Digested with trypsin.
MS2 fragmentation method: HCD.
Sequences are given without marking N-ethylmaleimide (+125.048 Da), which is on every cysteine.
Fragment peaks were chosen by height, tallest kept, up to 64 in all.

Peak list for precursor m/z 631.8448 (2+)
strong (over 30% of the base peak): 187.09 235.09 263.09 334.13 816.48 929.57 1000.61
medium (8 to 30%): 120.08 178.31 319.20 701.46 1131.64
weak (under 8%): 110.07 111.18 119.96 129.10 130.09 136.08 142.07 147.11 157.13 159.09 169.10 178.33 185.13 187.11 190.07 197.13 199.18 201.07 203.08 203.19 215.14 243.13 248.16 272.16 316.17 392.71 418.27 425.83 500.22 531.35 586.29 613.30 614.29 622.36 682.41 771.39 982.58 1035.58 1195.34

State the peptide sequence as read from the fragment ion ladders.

Taking the precursor at m/z 631.8448 with its charge of 2+, we get a neutral mass of 1261.675 Da.

Reading from the C-terminal end, the y series starts at water plus a proton (19.018):
y1 147.11: +128.09 = K
y2 248.16: +101.05 = T
y3 319.20: +71.04 = A
y4 418.27: +99.07 = V
y5 531.35: +113.08 = L/I
y7 701.46: +170.11 = perhaps A + V, or G + L/I (order unknown)
y8 816.48: +115.02 = D
y9 929.57: +113.09 = L/I
y10 1000.61: +71.04 = A
y11 1131.64: +131.03 = M
MH+ minus the last y ion: 131.04 = M

Reading the b ions from the N-terminus, with a proton (1.007) as the start:
b2 263.09: +262.08 = perhaps D + F, or M + M (order unknown)
b3 334.13: +71.04 = A

Putting the steps together: MMALD[170.11 Da]LVATK. This is not a full sequence. Any L could be I.

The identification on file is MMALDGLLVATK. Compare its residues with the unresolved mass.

GL weighs 170.106, for the gap of 170.11.
Calculated mass 1261.677 Da; observed 1261.675 Da.

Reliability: 99%
Peaks accounted for: 129.10: y1-H2O, 130.09: y1-NH3, 147.11: y1, 203.08: MA internal, 235.09: a2, 248.16: y2, 263.09: b2, 272.16: VAT internal, 316.17: MAL internal, 319.20: y3, 334.13: b3, 418.27: y4, 531.35: y5, 701.46: y7, 816.48: y8, 929.57: y9, 982.58: y10-H2O, 1000.61: y10, 1131.64: y11